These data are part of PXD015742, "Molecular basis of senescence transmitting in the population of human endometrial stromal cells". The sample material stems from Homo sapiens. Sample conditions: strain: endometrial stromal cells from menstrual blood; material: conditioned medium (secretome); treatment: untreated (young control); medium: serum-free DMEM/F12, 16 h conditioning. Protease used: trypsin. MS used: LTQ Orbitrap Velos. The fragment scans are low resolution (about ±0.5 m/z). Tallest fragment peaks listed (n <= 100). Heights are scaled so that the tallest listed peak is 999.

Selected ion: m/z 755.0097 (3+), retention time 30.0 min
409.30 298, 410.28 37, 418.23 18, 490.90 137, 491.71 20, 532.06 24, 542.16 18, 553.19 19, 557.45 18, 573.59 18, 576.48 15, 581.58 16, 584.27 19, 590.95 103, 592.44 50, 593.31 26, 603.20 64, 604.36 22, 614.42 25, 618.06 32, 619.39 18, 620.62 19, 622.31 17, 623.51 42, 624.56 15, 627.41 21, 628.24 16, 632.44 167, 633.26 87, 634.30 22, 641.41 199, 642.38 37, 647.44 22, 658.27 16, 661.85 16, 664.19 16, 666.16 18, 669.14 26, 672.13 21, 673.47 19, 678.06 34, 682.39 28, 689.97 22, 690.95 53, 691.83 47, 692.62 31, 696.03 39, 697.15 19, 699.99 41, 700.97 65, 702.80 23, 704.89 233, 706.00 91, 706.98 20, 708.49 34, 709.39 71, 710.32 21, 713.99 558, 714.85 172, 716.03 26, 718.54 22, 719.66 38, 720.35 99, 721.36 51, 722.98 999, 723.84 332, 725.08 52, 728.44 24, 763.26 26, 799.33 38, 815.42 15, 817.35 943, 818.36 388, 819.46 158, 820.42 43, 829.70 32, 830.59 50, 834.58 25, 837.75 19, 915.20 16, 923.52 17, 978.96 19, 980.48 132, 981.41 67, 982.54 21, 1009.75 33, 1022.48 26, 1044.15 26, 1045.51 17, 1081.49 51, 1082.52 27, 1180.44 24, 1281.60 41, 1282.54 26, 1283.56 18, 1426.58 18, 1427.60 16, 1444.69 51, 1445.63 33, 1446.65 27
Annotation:
y6	722.98
b9	980.48
b9(2+)	490.90
b13(2+)	713.99
y6 isotope	723.84
Putative IDs:
- GFPYGHLHASNVM(+15.99)LDGDTC(+57.02)R 0.35